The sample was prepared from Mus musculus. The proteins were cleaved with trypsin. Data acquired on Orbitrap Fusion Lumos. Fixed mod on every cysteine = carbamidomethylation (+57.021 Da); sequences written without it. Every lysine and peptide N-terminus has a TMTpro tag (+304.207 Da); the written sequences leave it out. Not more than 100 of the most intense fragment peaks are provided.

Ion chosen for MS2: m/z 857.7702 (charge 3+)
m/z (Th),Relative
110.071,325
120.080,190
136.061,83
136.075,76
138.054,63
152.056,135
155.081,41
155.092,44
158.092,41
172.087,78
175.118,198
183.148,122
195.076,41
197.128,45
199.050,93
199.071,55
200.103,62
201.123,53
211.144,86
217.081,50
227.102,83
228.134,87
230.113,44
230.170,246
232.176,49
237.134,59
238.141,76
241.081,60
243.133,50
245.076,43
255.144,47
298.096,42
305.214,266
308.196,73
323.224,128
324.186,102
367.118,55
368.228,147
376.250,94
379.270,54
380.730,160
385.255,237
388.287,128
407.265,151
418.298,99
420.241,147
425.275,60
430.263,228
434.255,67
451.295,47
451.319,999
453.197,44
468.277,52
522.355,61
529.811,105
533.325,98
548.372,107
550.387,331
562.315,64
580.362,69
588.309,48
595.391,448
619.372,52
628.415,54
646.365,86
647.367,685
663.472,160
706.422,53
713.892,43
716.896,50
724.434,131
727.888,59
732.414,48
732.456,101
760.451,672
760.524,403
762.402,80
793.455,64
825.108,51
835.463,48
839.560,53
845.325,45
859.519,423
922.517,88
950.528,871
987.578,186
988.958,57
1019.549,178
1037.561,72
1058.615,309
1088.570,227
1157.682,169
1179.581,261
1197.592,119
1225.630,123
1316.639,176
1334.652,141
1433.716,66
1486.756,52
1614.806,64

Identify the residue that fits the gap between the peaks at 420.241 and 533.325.
Observed difference: 113.084. Matching residue: leucine or isoleucine (L/I). Residue mass: 113.084.

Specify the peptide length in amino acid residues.
A total of 19 residues.

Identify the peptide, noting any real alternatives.
DLNLVQAVHCS[Phospho]PEEPIPIR 0.99

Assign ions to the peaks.
* 110.071 = imm(H)
* 158.092 = y(1)-NH3
* 175.118 = y(1)
* 183.148 = PI-CO internal
* 200.103 = QA internal
* 211.144 = PI internal
* 227.102 = PE internal
* 228.134 = LN internal
* 237.134 = VH internal
* 298.096 = HC internal
* 305.214 = whole tag
* 308.196 = PIP internal
* 368.228 = y(3)-NH3
* 385.255 = y(3)
* 420.241 = b(1)
* 453.197 = PEEP internal
* 533.325 = b(2)
* 595.391 = y(5)
* 619.372 = a(3)
* 647.367 = b(3)
* 706.422 = y(6)-H2O
* 724.434 = y(6)
* 727.888 = b(10)²⁺
* 732.456 = a(4)
* 760.451 = b(4)
* 762.402 = b(11)-H3PO4²⁺
* 825.108 = prec-H3PO4³⁺
* 835.463 = y(7)-H2O
* 859.519 = b(5)
* 950.528 = y(8)
* 987.578 = b(6)
* 988.958 = b(14)²⁺
* 1019.549 = y(9)-H3PO4
* 1058.615 = b(7)
* 1157.682 = b(8)
* 1179.581 = y(10)-H3PO4
* 1316.639 = y(11)-H3PO4
* 1486.756 = y(13)-H3PO4
* 1614.806 = y(14)-H3PO4

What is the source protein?
Serine/threonine-protein kinase Nek1 (Nek1, P51954), residues 943 to 961.

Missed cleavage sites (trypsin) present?
The peptide contains none.